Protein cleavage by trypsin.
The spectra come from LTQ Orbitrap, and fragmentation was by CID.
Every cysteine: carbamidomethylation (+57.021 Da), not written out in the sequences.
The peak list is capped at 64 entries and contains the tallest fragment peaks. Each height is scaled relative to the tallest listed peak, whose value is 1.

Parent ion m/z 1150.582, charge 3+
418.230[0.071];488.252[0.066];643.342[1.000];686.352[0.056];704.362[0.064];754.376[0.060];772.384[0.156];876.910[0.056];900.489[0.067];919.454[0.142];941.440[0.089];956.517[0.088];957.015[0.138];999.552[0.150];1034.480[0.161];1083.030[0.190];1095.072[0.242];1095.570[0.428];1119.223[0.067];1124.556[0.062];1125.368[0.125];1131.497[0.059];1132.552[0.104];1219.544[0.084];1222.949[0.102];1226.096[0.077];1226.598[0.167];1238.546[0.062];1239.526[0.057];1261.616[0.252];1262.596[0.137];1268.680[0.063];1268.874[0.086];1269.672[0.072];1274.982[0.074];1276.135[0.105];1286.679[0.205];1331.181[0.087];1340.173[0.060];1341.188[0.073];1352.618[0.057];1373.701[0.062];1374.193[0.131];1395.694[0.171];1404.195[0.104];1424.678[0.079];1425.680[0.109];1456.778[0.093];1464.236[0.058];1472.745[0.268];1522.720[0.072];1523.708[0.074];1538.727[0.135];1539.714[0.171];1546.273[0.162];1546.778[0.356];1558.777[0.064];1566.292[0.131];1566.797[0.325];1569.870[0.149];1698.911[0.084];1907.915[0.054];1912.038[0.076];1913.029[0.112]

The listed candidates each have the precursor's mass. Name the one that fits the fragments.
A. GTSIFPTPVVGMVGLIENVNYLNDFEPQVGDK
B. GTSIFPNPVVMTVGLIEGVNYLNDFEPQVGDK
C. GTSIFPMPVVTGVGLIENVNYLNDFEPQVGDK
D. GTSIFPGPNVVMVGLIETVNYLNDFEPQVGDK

Option A, GTSIFPTPVVGMVGLIENVNYLNDFEPQVGDK. A count of matched b and y ions gives 20 for A, 11 for B, 15 for C and 12 for D.

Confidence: high, 99%
Fragment assignments: {"418.230": "y4", "488.252": "b5-H2O", "643.342": "y6", "686.352": "b7-H2O", "704.362": "b7", "754.376": "y7-H2O", "772.384": "y7", "900.489": "b9", "919.454": "y8", "999.552": "b10", "1034.480": "y9", "1131.497": "y10-NH3", "1226.096": "y22++", "1226.598": "y22++ isotope", "1261.616": "y11", "1268.680": "b13-H2O", "1269.672": "b13-H2O isotope", "1286.679": "b13", "1373.701": "y25++", "1374.193": "y25++ isotope", "1424.678": "y12", "1425.680": "y12 isotope", "1456.778": "b15", "1464.236": "y27-NH3++", "1472.745": "y27++", "1538.727": "y13", "1546.273": "y28++", "1546.778": "y28++ isotope", "1569.870": "b16", "1698.911": "b17", "1912.038": "b19", "1913.029": "b19 isotope"}